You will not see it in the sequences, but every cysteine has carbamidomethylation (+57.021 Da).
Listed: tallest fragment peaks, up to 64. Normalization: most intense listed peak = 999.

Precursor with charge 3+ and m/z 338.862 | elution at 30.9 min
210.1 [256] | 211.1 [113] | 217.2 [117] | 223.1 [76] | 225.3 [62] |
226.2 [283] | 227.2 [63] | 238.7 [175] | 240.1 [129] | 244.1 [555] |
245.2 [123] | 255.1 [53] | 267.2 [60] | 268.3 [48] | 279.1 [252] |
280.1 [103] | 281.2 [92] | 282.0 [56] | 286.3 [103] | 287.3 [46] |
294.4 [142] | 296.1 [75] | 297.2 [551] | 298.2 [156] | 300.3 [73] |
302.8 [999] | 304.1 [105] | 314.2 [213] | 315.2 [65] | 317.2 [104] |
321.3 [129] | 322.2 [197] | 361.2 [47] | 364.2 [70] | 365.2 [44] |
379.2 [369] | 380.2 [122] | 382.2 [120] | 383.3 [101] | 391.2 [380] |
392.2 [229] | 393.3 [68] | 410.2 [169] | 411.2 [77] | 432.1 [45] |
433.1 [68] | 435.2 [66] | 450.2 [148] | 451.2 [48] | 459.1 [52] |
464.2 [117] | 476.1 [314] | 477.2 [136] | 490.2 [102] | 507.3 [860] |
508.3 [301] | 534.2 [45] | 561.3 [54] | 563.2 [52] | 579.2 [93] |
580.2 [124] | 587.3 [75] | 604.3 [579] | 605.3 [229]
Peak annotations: 450.2: y3, 507.3: y4, 604.3: y5, 302.8: y5++, 451.2: y3 isotope, 605.3: y5 isotope
Sequences that fit: {"[Gln->pyro-Glu]-QVSIPGFRK": "firm"}
Elemental formula: C47H75N13O12 | Bond coverage: 3 of 8 | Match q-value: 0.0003 | From protein: Trigger factor (tig, P80698) | Residues: 38-46 | Species: Bacillus subtilis | Precursor neutral mass: 1013.564 Da | Order not fixed by the main ion series: Q1-I4, F7-K9

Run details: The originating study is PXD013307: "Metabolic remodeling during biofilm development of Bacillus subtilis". The analysed material came from Bacillus subtilis subsp. subtilis NCIB 3610 = ATCC 6051 = DSM 10. Sample conditions: strain: NCIB 3610; material: pellicle biofilm cells; time: 28 h. The enzyme used for digestion was trypsin. Spectra were acquired by HCD fragmentation. MS2 resolution: low (0.5 m/z tolerance).